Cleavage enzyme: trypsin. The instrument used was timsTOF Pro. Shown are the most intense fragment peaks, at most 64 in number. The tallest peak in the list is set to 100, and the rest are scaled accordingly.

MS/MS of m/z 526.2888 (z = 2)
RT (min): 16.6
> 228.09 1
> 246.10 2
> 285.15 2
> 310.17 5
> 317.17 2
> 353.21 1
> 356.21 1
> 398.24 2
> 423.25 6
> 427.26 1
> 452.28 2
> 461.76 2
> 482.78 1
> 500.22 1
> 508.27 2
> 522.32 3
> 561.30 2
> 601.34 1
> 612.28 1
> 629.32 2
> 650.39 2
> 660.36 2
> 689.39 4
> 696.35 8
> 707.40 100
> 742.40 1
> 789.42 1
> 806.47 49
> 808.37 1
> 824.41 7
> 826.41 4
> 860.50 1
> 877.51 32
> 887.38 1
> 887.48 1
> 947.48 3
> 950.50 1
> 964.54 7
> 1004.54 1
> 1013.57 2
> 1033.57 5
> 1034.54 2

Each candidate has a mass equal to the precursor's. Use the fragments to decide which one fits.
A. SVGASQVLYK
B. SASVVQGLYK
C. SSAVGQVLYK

C, namely SSAVGQVLYK. The counts of b and y ions that match are 8 for A, 9 for B and 12 for C.

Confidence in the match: confident, 99%
Assignments:
b3-18	228.09
b3	246.10
internal VGQ	285.15
y2	310.17
y5-17^2+	317.17
internal GQVL	398.24
y3	423.25
y9^2+	482.78
y4	522.32
b7-17	612.28
b7	629.32
y5	650.39
y6	707.40
b8	742.40
y7	806.47
y8	877.51
y9	964.54